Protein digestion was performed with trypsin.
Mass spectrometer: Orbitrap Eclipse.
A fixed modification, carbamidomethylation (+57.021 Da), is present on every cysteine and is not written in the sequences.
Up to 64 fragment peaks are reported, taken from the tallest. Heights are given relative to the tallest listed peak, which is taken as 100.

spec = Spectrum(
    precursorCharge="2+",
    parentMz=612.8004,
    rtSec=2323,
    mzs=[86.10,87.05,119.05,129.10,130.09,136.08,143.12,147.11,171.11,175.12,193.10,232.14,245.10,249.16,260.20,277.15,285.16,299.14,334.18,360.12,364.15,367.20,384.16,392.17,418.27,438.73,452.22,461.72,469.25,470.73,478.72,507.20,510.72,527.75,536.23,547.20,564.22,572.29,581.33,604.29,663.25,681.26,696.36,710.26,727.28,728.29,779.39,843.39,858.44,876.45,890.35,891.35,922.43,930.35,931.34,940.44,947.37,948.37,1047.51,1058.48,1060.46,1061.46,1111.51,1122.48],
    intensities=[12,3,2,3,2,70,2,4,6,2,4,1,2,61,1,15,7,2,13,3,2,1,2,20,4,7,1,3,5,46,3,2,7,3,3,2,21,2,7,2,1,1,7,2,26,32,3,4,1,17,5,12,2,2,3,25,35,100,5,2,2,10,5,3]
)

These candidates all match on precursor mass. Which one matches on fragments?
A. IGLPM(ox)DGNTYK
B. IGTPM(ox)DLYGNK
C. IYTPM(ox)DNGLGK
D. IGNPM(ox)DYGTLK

Selected: D, IGNPM(ox)DYGTLK. Series b and y, matched ions: 4 for A, 4 for B, 3 for C and 12 for D.

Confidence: 0.99
Labelled peaks: 948.37 is b9-17 | 136.08 is immonium Y | 470.73 is y8(2+) | 940.44 is y8 | 876.45 is y8-64 | 86.10 is immonium L/I | 1061.46 is b10-17 | 438.73 is y8-64(2+) | 581.33 is y5 | 696.36 is y6 | 285.16 is b3 | 171.11 is b2 | 1047.51 is y10-64 | 1111.51 is y10 | 843.39 is y7 | 147.11 is y1 | 418.27 is y4 | 461.72 is y8-18(2+) | 527.75 is y9(2+) | 360.12 is int PM(ox)D | 129.10 is y1-18 | 87.05 is immonium N | 779.39 is y7-64 | 130.09 is y1-17 | 922.43 is y8-18 | 604.29 is precursor-17(2+) | 245.10 is int PM(ox) | 143.12 is a2 | 681.26 is int PM(ox)DYGT | 260.20 is y2